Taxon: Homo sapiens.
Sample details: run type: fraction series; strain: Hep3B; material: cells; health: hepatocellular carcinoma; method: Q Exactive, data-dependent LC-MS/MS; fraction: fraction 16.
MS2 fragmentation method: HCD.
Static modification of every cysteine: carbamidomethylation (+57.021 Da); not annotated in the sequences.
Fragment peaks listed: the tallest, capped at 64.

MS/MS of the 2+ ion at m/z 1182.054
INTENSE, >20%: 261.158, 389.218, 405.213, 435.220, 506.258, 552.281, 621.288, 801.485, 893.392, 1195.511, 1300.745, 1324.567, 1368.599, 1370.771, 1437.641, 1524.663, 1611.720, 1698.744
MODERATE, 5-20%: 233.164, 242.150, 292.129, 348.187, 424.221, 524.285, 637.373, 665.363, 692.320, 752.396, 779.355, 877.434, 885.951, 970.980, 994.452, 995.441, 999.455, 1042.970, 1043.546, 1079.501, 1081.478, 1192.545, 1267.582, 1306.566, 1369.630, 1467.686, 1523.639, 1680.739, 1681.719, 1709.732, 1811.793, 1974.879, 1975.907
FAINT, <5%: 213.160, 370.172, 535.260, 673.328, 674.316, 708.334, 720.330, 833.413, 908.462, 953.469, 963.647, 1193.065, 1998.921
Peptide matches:
1. FLQYISSSLENSTNSADASSNK: 0.99
Formula: C99H155N27O40; Monoisotopic mass: 2362.0925 Da; Explained intensity: 68%; Backbone bonds with an ion: 18 of 21; Species: Homo sapiens; Neutral mass: 2362.093 Da; Order not fixed by the main ion series: F1-L2, S20-K22
Identified fragments: 348.187 = y3, 435.220 = y4, 506.258 = y5, 621.288 = y6, 692.320 = y7, 779.355 = y8, 893.392 = y9, 994.452 = y10, 1081.478 = y11, 1195.511 = y12, 1324.567 = y13, 1437.641 = y14, 1524.663 = y15, 1611.720 = y16, 1698.744 = y17, 1811.793 = y18, 1974.879 = y19, 261.158 = b2, 389.218 = b3, 552.281 = b4, 665.363 = b5, 752.396 = b6, 674.316 = y7-H2O, 1306.566 = y13-H2O, 1680.739 = y17-H2O, 1681.719 = y17-NH3, 1042.970 = y20-H2O++, 535.260 = b4-NH3, 908.462 = b8-H2O, 1998.921 = b19-NH3, 233.164 = a2, 524.285 = a4, 637.373 = a5, 242.150 = LQ internal, 292.129 = QY internal, 405.213 = LQY internal